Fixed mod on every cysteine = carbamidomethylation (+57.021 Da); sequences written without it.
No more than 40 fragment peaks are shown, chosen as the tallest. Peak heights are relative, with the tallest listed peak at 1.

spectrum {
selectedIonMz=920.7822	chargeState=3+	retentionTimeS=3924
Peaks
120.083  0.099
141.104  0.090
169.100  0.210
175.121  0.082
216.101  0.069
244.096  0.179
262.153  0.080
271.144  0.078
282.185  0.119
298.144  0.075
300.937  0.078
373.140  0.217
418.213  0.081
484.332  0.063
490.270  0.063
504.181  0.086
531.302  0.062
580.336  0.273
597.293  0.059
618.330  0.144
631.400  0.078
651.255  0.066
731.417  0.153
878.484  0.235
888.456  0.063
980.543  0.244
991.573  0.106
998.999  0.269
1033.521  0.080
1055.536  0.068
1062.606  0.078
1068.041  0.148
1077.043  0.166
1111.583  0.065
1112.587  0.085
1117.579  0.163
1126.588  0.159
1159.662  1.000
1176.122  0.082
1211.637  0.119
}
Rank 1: NEEMFLPAELADSMAMPHDFPVIR (confidence 0.90)
Mods: none; Calculated mass: 2759.2757 Da; Error: +17.8 ppm; Matched intensity: 34%; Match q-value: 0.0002; Protein: Trehalose operon repressor (treR, A0A1D2K5J6); Protein positions: 103-126; Residues the ladder does not order: N1-E2, P7-A15, P17-D19, P21-I23
Labelled peaks:
F immonium 120.083
y1 175.121
a2 216.101
b2 244.096
int LPA 282.185
int PAE 298.144
b3 373.140
y4 484.332
b4 504.181
int PAELAD 597.293
y5 631.400
b5 651.255
y8 980.543
y18 2+ 998.999
y19 2+ 1055.536
y9 1111.583
y9 iso1 1112.587

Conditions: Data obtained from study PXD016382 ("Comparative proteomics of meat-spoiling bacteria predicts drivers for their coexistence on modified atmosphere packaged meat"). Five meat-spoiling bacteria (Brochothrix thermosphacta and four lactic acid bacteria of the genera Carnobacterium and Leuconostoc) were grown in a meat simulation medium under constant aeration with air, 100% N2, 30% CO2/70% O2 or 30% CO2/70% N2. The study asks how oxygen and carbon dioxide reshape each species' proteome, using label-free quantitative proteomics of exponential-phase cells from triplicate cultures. Conditions of this sample: material: bacterial cells; medium: meat simulation medium; time: exponential growth phase. Digestion of the proteins employed trypsin. Recorded with HCD fragmentation (instrument: Q Exactive HF-X).